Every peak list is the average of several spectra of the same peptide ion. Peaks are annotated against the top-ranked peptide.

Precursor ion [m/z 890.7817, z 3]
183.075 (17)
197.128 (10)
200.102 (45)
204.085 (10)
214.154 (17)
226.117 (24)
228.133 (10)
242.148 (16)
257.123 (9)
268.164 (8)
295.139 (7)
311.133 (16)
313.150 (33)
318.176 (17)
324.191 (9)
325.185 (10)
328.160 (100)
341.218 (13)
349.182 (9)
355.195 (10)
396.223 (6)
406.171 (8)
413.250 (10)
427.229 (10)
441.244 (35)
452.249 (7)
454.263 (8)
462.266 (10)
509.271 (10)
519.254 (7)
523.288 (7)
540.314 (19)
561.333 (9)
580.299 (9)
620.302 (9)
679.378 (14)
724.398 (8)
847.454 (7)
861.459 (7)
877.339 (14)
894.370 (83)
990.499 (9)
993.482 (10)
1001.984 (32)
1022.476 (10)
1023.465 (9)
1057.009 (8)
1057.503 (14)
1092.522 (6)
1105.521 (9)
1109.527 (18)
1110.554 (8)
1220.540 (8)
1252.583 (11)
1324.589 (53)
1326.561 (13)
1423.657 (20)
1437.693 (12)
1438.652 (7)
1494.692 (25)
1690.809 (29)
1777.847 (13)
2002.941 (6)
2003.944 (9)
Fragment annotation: {"y3 +NGK": 318.176, "y8": 894.370, "y9 +K": 1022.476, "y12 +SQS": 1324.589, "y13 +V": 1423.657, "y14 +A": 1494.692, "y16 +PV": 1690.809, "y17 +S": 1777.847, "y19 +PQ": 2002.941, "y19^2": 1001.984, "b2 +AQ": 200.102, "b3 +Q": 328.160, "b4 +I": 441.244, "b5 +V": 540.314, "y8-NH3": 877.339, "y11-NH3": 1220.540, "y20-H2O^2": 1057.009, "y20-NH3^2": 1057.503, "b2-NH3": 183.075, "b3-NH3": 311.133, "b5-NH3": 523.288, "b21-H2O^2": 1110.554, "a4": 413.250, "PV internal": 197.128, "QI-CO internal": 214.154, "QP internal": 226.117, "VQ internal": 228.133, "QI internal": 242.148, "QQ internal": 257.123, "PVA internal": 268.164, "PQS-H2O internal": 295.139, "PQS internal": 313.150, "VQP internal": 325.185, "QIV internal": 341.218, "SPVA internal": 355.195, "PVAVS internal": 454.263, "PQSPV internal": 509.271, "PQSPVA internal": 580.299, "y9 isotope": 1023.465, "y19 isotope": 2003.944}
Likeliest peptide: AQQIVQPQSPVAVSQSKPGC[+57.0215]FDNGK
Confidence in the match: secure, 99%
Formula: C114H184N34O38S | Calculated monoisotopic mass: 2669.3231 Da | Protein: Fibronectin (Fn1, P11276) | Taxon: Mus musculus | Stretches of unproven order: A1-Q2, P7-Q8, P10-V11, S14-S16, P18-D22, N23-K25

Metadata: Taxonomy: Mus musculus. Fragmentation method: HCD.